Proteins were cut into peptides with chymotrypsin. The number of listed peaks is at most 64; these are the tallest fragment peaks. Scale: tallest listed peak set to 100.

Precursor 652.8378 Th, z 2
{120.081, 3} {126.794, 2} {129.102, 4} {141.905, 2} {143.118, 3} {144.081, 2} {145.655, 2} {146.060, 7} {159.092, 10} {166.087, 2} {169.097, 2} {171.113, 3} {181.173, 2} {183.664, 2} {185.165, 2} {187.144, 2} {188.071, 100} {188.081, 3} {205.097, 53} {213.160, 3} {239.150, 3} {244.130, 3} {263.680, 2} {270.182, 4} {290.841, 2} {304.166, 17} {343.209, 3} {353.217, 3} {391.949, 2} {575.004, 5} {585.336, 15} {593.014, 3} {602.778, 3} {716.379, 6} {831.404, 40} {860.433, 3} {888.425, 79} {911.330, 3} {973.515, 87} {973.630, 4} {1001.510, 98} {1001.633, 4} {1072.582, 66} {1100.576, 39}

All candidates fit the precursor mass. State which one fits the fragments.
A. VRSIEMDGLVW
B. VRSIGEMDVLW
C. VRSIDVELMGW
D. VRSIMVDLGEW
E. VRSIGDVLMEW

A
Totals of matched b and y ions: 9 for A, 4 for B, 3 for C, 3 for D and 3 for E.

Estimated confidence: confident
Marked peaks: 205.10 = y1; 304.17 = y2; 343.21 = b3; 585.34 = b5; 716.38 = b6; 831.40 = b7; 888.43 = b8; 1001.51 = b9; 1100.58 = b10; 239.15 = b2-NH3; 860.43 = a8; 973.52 = a9; 1072.58 = a10; 143.12 = GL-CO internal; 171.11 = GL internal; 185.17 = LV-CO internal; 213.16 = LV internal; 270.18 = GLV internal; 159.09 = imm. W